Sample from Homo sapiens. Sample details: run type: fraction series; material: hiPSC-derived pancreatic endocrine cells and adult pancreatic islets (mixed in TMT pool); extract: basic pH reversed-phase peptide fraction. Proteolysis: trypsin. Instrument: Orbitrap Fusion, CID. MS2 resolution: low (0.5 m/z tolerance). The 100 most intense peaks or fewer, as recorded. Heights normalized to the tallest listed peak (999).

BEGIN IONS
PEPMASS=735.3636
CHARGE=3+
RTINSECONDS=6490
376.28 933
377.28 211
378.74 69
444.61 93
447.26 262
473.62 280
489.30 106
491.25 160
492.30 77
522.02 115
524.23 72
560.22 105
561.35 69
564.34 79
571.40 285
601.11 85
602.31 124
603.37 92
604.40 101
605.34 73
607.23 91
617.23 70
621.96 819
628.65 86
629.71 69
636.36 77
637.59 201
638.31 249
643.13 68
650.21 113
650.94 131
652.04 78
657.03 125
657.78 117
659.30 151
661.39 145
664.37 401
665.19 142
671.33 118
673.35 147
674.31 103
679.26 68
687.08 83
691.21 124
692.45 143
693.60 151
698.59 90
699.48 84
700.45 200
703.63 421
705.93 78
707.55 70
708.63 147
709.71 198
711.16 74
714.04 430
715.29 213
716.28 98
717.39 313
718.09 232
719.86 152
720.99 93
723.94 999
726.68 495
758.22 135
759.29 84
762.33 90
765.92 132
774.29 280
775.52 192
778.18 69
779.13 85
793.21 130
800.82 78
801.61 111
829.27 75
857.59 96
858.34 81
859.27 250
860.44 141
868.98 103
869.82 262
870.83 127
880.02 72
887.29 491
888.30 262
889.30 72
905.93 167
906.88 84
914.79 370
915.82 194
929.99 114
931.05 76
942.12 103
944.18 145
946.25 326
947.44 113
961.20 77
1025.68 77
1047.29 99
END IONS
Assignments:
* 376.28 = y1
* 377.28 = y1 13C
* 447.26 = y2 or b2
* 560.22 = b3
* 602.31 = y9^2
* 607.23 = y3
* 659.30 = y11^2
* 661.39 = b4
* 664.37 = b12-H2O^2
* 673.35 = b12^2
* 723.94 = b13^2
* 758.22 = y4
* 759.29 = y4 13C
* 774.29 = b5
* 859.27 = y5
* 860.44 = y5 13C
* 887.29 = b6
* 888.30 = b6 13C
* 914.79 = b16^2
Possible peptides:
- (tmt)-GC(cam)ITIIGGGDTATC(triox)C(cam)AK(tmt) 90%
Molecular formula: C83[13C]8H156N22[15N]2O32S3
Calculated monoisotopic mass: 2203.0689 Da
Error: +0.0 ppm
Share of listed intensity explained: 32%
Protein's organism: Homo sapiens
Order not fixed by the main ion series: G1-I3, G9-A12, C15-A16